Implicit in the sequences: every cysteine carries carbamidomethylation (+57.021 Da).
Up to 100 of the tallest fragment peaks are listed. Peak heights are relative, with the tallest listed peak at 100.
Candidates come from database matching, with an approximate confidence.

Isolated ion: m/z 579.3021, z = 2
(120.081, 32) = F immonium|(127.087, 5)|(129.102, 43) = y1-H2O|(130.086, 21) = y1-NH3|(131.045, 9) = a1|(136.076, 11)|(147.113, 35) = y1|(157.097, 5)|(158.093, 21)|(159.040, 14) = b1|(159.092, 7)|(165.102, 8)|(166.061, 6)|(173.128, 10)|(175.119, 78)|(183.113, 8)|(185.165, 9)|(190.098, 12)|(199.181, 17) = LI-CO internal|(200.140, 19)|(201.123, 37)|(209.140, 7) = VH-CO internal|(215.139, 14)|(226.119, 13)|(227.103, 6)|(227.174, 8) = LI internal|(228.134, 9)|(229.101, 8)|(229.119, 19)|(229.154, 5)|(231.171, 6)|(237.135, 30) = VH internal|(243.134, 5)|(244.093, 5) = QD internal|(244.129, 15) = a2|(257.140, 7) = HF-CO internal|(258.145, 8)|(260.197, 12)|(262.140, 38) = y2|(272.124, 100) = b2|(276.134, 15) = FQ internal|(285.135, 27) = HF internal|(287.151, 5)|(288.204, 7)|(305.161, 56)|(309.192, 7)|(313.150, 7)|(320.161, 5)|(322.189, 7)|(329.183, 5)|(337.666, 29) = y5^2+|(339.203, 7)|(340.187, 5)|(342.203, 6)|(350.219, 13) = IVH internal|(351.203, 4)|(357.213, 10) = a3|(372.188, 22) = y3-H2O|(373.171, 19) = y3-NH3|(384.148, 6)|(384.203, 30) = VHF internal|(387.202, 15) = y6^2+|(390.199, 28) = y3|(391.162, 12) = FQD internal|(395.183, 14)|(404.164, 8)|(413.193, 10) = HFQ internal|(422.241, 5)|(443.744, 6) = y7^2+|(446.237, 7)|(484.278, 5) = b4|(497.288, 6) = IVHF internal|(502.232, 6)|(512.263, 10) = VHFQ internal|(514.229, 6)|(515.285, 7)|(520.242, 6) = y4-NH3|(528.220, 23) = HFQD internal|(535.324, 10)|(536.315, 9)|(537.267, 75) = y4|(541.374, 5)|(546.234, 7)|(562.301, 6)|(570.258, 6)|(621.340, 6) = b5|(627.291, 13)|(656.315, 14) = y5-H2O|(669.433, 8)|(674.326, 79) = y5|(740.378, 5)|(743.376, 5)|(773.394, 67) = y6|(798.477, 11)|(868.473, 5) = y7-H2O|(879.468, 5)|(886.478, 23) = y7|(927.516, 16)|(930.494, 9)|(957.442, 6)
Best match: (carb)-DLIVHFQDK
Estimated confidence: 0.99
Competing matches: -
Mods: carbamylation on the N-terminus; Formula: C52H80N14O16; Monoisotopic mass: 1156.5877 Da; Error: +1.7 ppm; Share of listed intensity explained: 59%; Precursor neutral mass: 1156.590 Da; Order not shown by the fragments: none

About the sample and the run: organism=Homo sapiens. Conditions of this sample: clinical group: histologically normal; time: adult; material: monocytes; extract: basic reversed-phase peptide fractionation; method: basic reversed-phase fractionation, LTQ Orbitrap Elite; fraction: 08. For digestion, trypsin was used. The peptide ions were fragmented by HCD.